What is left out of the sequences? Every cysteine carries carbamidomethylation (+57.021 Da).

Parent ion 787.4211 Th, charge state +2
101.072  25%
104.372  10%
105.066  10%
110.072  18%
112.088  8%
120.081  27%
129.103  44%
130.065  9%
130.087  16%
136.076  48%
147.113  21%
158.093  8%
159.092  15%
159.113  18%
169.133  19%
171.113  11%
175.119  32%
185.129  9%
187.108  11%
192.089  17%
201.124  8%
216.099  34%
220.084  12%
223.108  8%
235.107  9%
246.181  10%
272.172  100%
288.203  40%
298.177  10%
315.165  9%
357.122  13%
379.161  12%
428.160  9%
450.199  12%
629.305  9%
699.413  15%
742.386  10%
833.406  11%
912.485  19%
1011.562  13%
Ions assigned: 175.119 = y1+ +R; 272.172 = y2+ +P; 629.305 = y5+ +NQD; 742.386 = y6+ +L; 912.485 = y8+ +AV; 1011.562 = y9+ +V; 216.099 = b2+ +SQ; 379.161 = b3+ +Y; 450.199 = b4+ +A; 158.093 = y1-NH3+; 171.113 = internal VA; 185.129 = internal AL; 235.107 = internal YA; 101.072 = Q immonium; 112.088 = R-NH3 immonium; 136.076 = Y immonium
Leading candidate: SQYALVAVLNQDPR
Probability correct: 99%
Mass error: +1.0 ppm
Explained intensity: 49%
Backbone bonds with an ion: 9 of 13
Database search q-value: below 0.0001

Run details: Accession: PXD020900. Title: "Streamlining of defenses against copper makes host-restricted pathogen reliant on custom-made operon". Taxon: Bordetella bronchiseptica. Protein cleavage by trypsin. The experiment used Q Exactive as its mass spectrometer.